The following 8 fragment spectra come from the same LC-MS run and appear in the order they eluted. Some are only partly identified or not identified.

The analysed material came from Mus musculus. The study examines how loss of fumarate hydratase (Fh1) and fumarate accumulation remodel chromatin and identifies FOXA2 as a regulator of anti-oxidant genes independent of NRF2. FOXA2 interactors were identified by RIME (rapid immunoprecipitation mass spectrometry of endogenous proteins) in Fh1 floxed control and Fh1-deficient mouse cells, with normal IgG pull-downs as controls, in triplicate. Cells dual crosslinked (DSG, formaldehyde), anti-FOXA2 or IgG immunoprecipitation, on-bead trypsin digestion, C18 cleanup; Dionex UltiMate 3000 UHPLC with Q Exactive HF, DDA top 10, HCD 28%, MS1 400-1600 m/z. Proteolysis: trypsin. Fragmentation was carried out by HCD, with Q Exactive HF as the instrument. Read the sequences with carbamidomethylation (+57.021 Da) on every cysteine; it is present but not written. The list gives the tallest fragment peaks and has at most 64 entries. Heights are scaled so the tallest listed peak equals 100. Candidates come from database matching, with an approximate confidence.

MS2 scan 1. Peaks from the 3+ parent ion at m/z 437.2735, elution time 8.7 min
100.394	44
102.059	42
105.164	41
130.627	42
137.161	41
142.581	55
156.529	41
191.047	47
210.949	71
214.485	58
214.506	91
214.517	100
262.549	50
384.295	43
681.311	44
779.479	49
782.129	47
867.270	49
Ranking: no peptide assigned

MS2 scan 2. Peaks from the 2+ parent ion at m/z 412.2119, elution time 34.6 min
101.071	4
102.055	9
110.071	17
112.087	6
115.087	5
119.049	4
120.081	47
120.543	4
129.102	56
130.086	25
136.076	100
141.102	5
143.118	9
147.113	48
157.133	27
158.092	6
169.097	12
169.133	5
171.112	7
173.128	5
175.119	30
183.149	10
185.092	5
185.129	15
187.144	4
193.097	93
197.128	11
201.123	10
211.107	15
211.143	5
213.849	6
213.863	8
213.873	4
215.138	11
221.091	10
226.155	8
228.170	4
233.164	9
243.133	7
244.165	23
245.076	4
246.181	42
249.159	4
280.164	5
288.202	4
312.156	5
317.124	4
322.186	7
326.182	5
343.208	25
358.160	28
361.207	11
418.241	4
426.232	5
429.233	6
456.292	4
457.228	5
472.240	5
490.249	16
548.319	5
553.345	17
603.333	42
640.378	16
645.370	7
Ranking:
* GYLEDVK: 0.95
Calculated mass: 822.4123 Da; Backbone bonds with an ion: 5 of 6; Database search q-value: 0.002; From protein: Epiplakin (Eppk1, Q8R0W0); Residues: 1168-1174
Assigned peaks:
* 136.08 = imm Y
* 193.10 = a2
* 129.10 = y1-H2O
* 147.11 = y1
* 246.18 = y2
* 603.33 = y5
* 358.16 = internal LED
* 130.09 = y1-NH3
* 490.25 = y4
* 215.14 = internal LE-CO
* 361.21 = y3
* 221.09 = b2
* 102.06 = imm E
* 243.13 = internal LE
* 472.24 = y4-H2O
* 457.23 = internal LEDV
* 228.17 = y2-H2O
* 245.08 = internal ED

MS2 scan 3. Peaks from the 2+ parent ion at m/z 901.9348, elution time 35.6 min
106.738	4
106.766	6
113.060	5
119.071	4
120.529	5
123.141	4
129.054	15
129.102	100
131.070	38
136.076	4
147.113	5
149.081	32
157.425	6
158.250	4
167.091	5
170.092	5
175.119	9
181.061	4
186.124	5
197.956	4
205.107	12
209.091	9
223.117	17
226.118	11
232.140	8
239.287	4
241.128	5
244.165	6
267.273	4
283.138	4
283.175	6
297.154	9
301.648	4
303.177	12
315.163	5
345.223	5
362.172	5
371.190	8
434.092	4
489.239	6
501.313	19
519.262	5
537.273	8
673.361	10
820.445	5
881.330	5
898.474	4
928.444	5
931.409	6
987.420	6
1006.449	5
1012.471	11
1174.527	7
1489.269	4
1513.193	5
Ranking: no confident match

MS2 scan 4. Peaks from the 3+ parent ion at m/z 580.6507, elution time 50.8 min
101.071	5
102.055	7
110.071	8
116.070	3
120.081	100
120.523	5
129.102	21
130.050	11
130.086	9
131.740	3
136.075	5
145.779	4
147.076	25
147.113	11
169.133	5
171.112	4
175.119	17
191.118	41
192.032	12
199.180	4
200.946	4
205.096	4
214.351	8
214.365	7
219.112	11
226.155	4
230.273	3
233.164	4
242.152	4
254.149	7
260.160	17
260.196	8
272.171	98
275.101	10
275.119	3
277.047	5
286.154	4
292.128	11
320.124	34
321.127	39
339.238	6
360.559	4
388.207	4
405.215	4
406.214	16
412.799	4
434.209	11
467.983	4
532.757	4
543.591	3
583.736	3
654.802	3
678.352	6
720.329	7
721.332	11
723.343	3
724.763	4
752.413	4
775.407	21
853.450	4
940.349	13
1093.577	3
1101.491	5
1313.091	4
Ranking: unknown

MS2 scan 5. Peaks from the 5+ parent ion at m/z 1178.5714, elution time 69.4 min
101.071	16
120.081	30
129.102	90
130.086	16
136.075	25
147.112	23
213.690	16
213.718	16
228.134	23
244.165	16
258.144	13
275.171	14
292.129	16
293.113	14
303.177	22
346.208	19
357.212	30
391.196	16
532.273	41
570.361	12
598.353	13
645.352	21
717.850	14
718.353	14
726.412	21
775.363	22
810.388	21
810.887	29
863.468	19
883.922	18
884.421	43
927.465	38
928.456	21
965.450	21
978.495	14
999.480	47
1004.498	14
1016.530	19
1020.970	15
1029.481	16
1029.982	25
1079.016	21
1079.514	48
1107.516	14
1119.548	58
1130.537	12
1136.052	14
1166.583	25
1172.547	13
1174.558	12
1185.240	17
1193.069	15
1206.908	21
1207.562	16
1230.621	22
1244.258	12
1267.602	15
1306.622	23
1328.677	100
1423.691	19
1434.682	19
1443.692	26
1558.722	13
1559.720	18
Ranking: no reliable match

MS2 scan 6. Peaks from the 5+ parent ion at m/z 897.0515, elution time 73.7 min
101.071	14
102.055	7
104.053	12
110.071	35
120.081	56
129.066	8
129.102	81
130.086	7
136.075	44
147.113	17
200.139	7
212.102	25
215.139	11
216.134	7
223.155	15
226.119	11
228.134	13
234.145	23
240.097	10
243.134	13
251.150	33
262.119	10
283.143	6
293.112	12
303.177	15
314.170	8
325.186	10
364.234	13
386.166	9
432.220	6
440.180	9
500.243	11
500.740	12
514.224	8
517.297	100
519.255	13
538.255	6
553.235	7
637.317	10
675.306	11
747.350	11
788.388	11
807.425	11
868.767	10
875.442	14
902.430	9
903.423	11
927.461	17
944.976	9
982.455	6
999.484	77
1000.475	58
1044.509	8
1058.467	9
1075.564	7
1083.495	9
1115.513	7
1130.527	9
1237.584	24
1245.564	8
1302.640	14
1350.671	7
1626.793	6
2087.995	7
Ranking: unidentified
Some peaks fit a peptide that may have been co-isolated: LEAELGNMQGLVEDFK (2+), giving y1 147.11, b2 243.13, b3 314.17, y4 538.26, y5 637.32, y7 807.43, y11 1237.58, y12 1350.67

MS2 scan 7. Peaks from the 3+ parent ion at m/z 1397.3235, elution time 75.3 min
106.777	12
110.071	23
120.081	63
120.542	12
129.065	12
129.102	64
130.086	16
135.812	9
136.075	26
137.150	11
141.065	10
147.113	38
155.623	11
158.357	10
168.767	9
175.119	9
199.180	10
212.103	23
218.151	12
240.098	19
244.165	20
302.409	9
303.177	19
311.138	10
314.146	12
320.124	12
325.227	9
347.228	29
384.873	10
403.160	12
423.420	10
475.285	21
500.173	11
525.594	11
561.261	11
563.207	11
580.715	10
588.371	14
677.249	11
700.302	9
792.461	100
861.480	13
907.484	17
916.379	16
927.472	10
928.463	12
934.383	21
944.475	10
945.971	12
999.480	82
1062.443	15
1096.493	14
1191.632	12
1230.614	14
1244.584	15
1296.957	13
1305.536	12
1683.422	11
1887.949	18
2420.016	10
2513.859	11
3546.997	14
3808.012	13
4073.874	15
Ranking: no reliable match

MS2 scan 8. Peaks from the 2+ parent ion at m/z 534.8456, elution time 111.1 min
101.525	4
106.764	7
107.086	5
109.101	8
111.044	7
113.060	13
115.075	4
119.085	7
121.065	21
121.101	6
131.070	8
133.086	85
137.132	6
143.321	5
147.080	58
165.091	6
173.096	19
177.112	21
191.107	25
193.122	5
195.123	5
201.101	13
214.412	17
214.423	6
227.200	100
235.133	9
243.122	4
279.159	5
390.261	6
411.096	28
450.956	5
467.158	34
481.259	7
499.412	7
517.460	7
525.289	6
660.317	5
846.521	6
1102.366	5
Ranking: no reliable match